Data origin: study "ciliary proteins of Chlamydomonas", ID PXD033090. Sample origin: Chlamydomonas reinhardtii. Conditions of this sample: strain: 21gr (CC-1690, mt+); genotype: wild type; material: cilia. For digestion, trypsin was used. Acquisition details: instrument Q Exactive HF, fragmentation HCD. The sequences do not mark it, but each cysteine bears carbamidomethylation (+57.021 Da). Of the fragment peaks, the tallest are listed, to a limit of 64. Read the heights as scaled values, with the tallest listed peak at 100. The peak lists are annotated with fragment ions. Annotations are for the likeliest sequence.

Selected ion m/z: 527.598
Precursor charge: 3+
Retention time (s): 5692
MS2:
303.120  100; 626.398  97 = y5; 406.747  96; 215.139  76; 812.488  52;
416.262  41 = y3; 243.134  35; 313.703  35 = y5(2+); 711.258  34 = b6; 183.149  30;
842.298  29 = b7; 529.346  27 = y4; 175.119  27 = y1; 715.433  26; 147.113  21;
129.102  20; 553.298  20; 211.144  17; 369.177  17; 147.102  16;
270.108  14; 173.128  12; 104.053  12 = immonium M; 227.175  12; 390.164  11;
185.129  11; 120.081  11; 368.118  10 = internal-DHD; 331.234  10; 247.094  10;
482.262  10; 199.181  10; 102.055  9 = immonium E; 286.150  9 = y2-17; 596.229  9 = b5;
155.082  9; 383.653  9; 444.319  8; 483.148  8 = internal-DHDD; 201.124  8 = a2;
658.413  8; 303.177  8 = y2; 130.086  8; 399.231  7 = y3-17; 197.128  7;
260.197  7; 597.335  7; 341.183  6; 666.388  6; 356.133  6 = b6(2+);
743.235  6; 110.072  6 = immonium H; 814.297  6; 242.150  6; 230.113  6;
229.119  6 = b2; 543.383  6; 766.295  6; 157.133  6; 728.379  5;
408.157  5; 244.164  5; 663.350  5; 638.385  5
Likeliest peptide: VEDHDDMLPILQR
Certainty: secure
PTMs: none; Calculated mass: 1579.7664 Da; Intensity explained: 33%; Cleavages seen: 9 of 12; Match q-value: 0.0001; Protein match: Cilia- and flagella-associated protein 61 (CFAP61, A8IF44); Residues: 174-186; Neutral mass: 1579.772 Da; Order taken from the database: V1-E2, D3-D5
Probable co-eluting peptide: LEPGDVIALK, charge 2, m/z 527.81; its peaks: y1 147.113, b2 243.134, y2 260.197, y3 331.234, y4 444.319, y5 543.383, y6 658.413, y7 715.433, y8 812.488